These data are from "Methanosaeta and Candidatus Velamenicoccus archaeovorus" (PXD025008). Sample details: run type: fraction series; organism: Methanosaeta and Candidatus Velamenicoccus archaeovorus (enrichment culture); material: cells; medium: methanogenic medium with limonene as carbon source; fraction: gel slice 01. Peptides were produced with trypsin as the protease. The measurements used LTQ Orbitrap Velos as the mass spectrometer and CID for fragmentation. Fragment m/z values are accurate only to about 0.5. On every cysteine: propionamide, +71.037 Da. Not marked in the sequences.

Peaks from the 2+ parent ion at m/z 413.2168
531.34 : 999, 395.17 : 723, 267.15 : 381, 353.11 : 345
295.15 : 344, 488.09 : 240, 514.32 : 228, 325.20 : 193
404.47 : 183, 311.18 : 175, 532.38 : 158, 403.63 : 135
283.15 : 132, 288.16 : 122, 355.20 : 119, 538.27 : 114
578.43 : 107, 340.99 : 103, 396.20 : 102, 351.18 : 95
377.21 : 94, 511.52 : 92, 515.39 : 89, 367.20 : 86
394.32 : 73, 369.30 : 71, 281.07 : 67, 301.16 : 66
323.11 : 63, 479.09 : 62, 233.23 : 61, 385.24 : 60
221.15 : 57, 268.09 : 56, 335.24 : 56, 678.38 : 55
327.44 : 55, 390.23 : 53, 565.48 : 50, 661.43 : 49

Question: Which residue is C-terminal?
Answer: The residue is arginine (R).

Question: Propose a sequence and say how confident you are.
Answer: FFGADLR
Reliability: highly likely, 95%
Could also be: n/a

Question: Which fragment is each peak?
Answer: 267.15 a2, 288.16 y2, 295.15 b2, 385.24 y3-H2O, 404.47 prec-H2O^2+, 514.32 y5-NH3, 515.39 y5-NH3 isotope, 531.34 y5, 532.38 y5 isotope, 538.27 b5, 661.43 y6-NH3, 678.38 y6

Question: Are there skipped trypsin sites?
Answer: No.

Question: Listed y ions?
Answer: y2, y5 and y6.

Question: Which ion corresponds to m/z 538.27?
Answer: m/z 538.27 is assigned as b5, that is, the first 5 residues (FFGAD), charge 1+.